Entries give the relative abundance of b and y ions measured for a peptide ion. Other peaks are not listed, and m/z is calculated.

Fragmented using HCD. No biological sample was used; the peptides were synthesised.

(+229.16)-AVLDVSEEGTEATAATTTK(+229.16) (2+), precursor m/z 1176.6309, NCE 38
628.387 = 100 (b4)
301.207 = 55 (b1)
400.276 = 55 (b2)
376.276 = 28 (y1)
513.360 = 22 (b3)
727.455 = 21 (b5)
477.323 = 20 (y2)
578.371 = 20 (y3)
679.419 = 19 (y4)
750.456 = 15 (y5)
814.487 = 11 (b6)
821.493 = 11 (y6)
943.530 = 10 (b7)
922.541 = 9 (y7)
993.578 = 8 (y8)
1072.572 = 8 (b8)
1280.690 = 6 (y11)
1122.620 = 4 (y9)
1129.594 = 4 (b9)
1359.684 = 4 (b11)
1230.641 = 3 (b10)
1409.732 = 3 (y12)
1625.807 = 3 (y14)
1223.668 = 2 (y10)
1430.721 = 2 (b12)
1531.769 = 1 (b13)
1538.775 = 1 (y13)
1724.875 = 1 (y15)

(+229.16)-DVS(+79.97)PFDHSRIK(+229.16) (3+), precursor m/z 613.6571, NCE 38
435.280 = 100 (y5^2)
614.854 = 44 (y8^2)
376.276 = 22 (y1)
345.197 = 20 (b1)
444.266 = 9 (b2)
489.360 = 9 (y2)
366.750 = 6 (y4^2)
492.793 = 5 (y6^2)
566.327 = 3 (y7^2)
970.412 = 2 (b6)
323.234 = 1 (y3^2)
732.493 = 1 (y4)
869.552 = 1 (y5)

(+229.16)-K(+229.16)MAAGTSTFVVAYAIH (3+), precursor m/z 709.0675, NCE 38
156.077 = 100 (y1)
677.384 = 86 (b9^2)
726.918 = 66 (b10^2)
603.849 = 58 (b8^2)
776.452 = 24 (b11^2)
269.161 = 15 (y2)
553.326 = 15 (b7^2)
811.971 = 9 (b12^2)
509.810 = 8 (b6^2)
340.198 = 5 (y3)
395.257 = 4 (b3^2)
430.775 = 4 (b4^2)
459.286 = 4 (b5^2)
587.428 = 4 (b1)
1353.760 = 3 (b9)
294.218 = 2 (b1^2)
359.738 = 2 (b2^2)
503.261 = 2 (y4)
860.543 = 2 (b4)
1105.644 = 2 (b7)
1206.692 = 2 (b8)
1452.828 = 2 (b10)
574.298 = 1 (y5)
718.469 = 1 (b2)
789.506 = 1 (b3)
917.564 = 1 (b5)
1018.612 = 1 (b6)

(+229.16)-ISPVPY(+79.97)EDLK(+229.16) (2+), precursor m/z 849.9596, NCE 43
489.360 = 100 (y2)
343.254 = 90 (b1)
430.286 = 88 (b2)
376.276 = 73 (y1)
626.407 = 46 (b4)
1073.512 = 32 (y6)
604.387 = 20 (y3)
527.339 = 15 (b3)
537.260 = 12 (y6^2)
733.429 = 12 (y4)
976.459 = 5 (y5)
1210.559 = 4 (b8)
1269.633 = 4 (y8)
1172.580 = 2 (y7)
1356.665 = 2 (y9)

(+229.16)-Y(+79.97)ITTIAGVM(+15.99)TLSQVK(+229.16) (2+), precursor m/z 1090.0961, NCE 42
376.276 = 100 (y1)
473.200 = 63 (b1)
475.344 = 24 (y2)
690.435 = 22 (y4)
586.284 = 19 (b2)
687.332 = 19 (b3)
803.519 = 18 (y5)
972.500 = 18 (b6)
1029.522 = 17 (b7)
603.403 = 14 (y3)
901.463 = 12 (b5)
788.379 = 10 (b4)
904.567 = 6 (y6)

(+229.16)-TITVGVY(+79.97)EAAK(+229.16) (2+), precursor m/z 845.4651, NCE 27
1046.512 = 100 (y7)
644.418 = 92 (b4)
444.302 = 61 (b2)
376.276 = 55 (y1)
545.350 = 41 (b3)
1246.628 = 33 (y9)
331.218 = 32 (b1)
800.508 = 24 (b6)
518.350 = 22 (y3)
890.422 = 21 (y5)
1145.581 = 20 (y8)
447.313 = 18 (y2)
1314.654 = 16 (b10)
701.440 = 15 (b5)
1359.712 = 15 (y10)
989.491 = 10 (y6)
647.393 = 8 (y4)
1172.580 = 7 (b8)

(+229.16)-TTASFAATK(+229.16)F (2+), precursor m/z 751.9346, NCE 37
808.440 = 100 (b6)
879.477 = 78 (b7)
590.335 = 77 (b4)
737.403 = 72 (b5)
624.392 = 67 (y3)
695.429 = 66 (y4)
766.466 = 64 (y5)
1000.567 = 58 (y7)
331.218 = 55 (b1)
503.303 = 53 (b3)
523.344 = 50 (y2)
1172.651 = 46 (y9)
432.266 = 45 (b2)
669.395 = 39 (b9^2)
913.534 = 37 (y6)
980.525 = 36 (b8)
1071.604 = 35 (y8)

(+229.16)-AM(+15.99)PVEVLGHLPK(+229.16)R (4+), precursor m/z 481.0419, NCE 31
639.398 = 100 (y9^2)
448.243 = 55 (b2)
574.877 = 32 (y8^2)
525.343 = 30 (y7^2)
468.801 = 24 (y6^2)
301.207 = 8 (b1)
773.406 = 8 (b5)
644.364 = 5 (b4)
688.932 = 5 (y10^2)
440.290 = 4 (y5^2)
175.119 = 3 (y1)
350.564 = 3 (y7^3)
872.475 = 3 (b6)
383.587 = 2 (y8^3)
629.430 = 2 (y3)
737.459 = 2 (y11^2)
491.975 = 1 (y11^3)
742.514 = 1 (y4)

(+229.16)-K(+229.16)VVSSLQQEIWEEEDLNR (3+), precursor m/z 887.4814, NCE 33
729.440 = 100 (b9^2)
600.889 = 61 (b7^2)
664.919 = 47 (b8^2)
1090.480 = 42 (y8)
480.318 = 33 (b5^2)
536.860 = 29 (b6^2)
785.982 = 28 (b10^2)
402.246 = 26 (y3)
904.401 = 24 (y7)
775.358 = 19 (y6)
1203.564 = 16 (y9)
393.286 = 14 (b3^2)
436.802 = 11 (b4^2)
175.119 = 10 (y1)
646.315 = 10 (y5)
1332.607 = 10 (y10)
517.273 = 9 (y4)
343.752 = 8 (b2^2)
1200.772 = 8 (b7)
959.629 = 7 (b5)
1072.713 = 7 (b6)
1460.665 = 5 (y11)
289.162 = 4 (y2)
294.218 = 4 (b1^2)
686.497 = 4 (b2)
879.022 = 4 (b11^2)
872.597 = 3 (b4)
943.543 = 3 (b12^2)
1457.873 = 3 (b9)
1130.099 = 2 (b15^2)
1588.724 = 2 (y12)
545.744 = 1 (y8^2)
1008.064 = 1 (b13^2)
1243.663 = 1 (b17^2)
1328.830 = 1 (b8)

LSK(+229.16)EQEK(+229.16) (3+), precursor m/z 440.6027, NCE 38
376.276 = 100 (y1)
505.318 = 84 (y2)
603.858 = 50 (y6^2)
560.342 = 40 (y5^2)
633.377 = 24 (y3)
558.381 = 21 (b3)
201.123 = 17 (b2)
687.424 = 9 (b4)
762.419 = 8 (y4)

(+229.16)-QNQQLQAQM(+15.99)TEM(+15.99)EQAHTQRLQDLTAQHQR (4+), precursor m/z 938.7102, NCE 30
728.389 = 100 (b4)
841.473 = 77 (b5)
969.531 = 69 (b6)
1040.569 = 47 (b7)
1168.627 = 38 (b8)
600.330 = 34 (b3)
853.464 = 32 (y7)
866.453 = 30 (y14^2)
1219.085 = 30 (y20^2)
901.972 = 29 (y15^2)
797.924 = 25 (y13^2)
1104.040 = 22 (y18^2)
1392.671 = 22 (b21^2)
1030.523 = 21 (y17^2)
928.783 = 18 (b21^3)
966.001 = 15 (y16^2)
1292.603 = 14 (y21^2)
472.272 = 11 (b2)
968.491 = 11 (y8)
175.119 = 10 (y1)
358.229 = 10 (b1)
1096.549 = 10 (y9)
1328.642 = 10 (b20^2)
747.400 = 8 (y12^2)
1315.663 = 8 (b9)
928.436 = 7 (y23^3)
1392.151 = 7 (y23^2)
683.371 = 5 (y11^2)
740.380 = 5 (y6)
1356.632 = 5 (y22^2)
568.295 = 4 (y4)
639.332 = 4 (y5)